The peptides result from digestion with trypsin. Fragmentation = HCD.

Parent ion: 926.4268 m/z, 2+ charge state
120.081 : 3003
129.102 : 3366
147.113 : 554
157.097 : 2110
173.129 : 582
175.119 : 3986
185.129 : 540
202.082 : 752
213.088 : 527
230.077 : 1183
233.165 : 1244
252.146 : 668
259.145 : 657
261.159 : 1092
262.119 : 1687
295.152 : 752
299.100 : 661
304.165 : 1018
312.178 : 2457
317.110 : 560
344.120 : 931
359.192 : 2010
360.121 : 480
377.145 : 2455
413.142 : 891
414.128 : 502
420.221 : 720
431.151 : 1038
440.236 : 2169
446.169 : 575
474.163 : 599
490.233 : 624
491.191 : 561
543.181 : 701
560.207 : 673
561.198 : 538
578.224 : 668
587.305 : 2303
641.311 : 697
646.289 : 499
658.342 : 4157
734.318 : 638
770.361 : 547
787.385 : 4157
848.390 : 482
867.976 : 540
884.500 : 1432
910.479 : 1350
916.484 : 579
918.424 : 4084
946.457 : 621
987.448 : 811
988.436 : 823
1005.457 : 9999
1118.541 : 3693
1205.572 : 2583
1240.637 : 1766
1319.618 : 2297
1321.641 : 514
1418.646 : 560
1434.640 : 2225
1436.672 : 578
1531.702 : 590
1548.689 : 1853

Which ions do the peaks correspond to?
* 175.119 = y1 +R
* 312.178 = y2 +H
* 440.236 = y3 +Q
* 587.305 = y4 +F
* 658.342 = y5 +A
* 787.385 = y6 +E
* 918.424 = y7 +M
* 1005.457 = y8 +S
* 1118.541 = y9 +L
* 1205.572 = y10 +S
* 1319.618 = y11 +N
* 1434.640 = y12 +D
* 1548.689 = y13 +N
* 157.097 = b1 +[+43.0058]-I
* 304.165 = b2 +F
* 295.152 = y2-NH3
* 641.311 = y5-NH3
* 770.361 = y6-NH3
* 987.448 = y8-H2O
* 988.436 = y8-NH3
* 129.102 = a1
* 202.082 = int(NS)
* 230.077 = int(ND)
* 262.119 = int(FN)
* 299.100 = int(DNS-H2O)
* 317.110 = int(DNS)
* 344.120 = int(NDN)
* 377.145 = int(FND)
* 431.151 = int(NDNS)
* 491.191 = int(FNDN)
* 120.081 = imm(F)

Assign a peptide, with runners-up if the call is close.
[+43.0058]-IFNDNSLSMEAFQHR [0.99]

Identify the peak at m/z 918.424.
The peak at m/z 918.424 is y7: the last 7 residues (MEAFQHR), charge 1+.

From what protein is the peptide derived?
Signal transducer and activator of transcription 6 (STAT6, P42226), residues 481 to 495.

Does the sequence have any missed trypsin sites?
No missed cleavages.